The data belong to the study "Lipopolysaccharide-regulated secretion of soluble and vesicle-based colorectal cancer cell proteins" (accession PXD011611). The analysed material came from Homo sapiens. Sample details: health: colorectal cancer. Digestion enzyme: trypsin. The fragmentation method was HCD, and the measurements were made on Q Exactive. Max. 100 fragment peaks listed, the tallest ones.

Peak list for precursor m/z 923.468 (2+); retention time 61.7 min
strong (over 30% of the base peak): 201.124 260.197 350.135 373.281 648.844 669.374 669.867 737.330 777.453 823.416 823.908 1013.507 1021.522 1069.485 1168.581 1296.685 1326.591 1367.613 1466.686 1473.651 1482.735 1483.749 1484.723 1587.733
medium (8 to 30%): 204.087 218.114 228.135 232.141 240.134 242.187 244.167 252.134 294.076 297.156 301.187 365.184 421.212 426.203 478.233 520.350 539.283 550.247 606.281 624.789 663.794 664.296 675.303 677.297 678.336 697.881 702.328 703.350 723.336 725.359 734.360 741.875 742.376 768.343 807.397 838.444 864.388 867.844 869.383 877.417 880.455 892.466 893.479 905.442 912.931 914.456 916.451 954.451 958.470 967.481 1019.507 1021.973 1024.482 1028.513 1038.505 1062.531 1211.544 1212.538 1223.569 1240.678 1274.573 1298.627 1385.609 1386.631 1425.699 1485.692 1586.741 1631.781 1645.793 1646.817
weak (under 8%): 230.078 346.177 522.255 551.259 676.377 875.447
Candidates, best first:
1) SIYGEKFEDE(+14.02)NFILK, 0.90
Formula: C86H128N18O27
Matched intensity: 52%
Cleavages seen: 12 of 14
Assigned peaks: b2 at 201.12, y2-H2O at 242.19, y2 at 260.20, b3-H2O at 346.18, int(YGE) at 350.14, y3 at 373.28, b4 at 421.21, int(YGEK) at 478.23, y4 at 520.35, a5 at 522.26, b5 at 550.25, y10²⁺ at 648.84, b11²⁺ at 663.79, b11²⁺ isotope at 664.30, b6 at 678.34, b12²⁺ at 737.33, y12²⁺ at 741.88, y6 at 777.45, b7-H2O at 807.40, y13²⁺ at 823.42, y7-NH3 at 875.45, y7 at 892.47, precursor-H2O²⁺ at 914.46, b8 at 954.45, y8 at 1021.52, b9 at 1069.49, y9 at 1168.58, b10 at 1212.54, y10 at 1296.69, b11 at 1326.59, y11 at 1425.70, b12 at 1473.65, y12 at 1482.74, y12 isotope at 1483.75, b13 at 1586.74, b13 isotope at 1587.73, y13 at 1645.79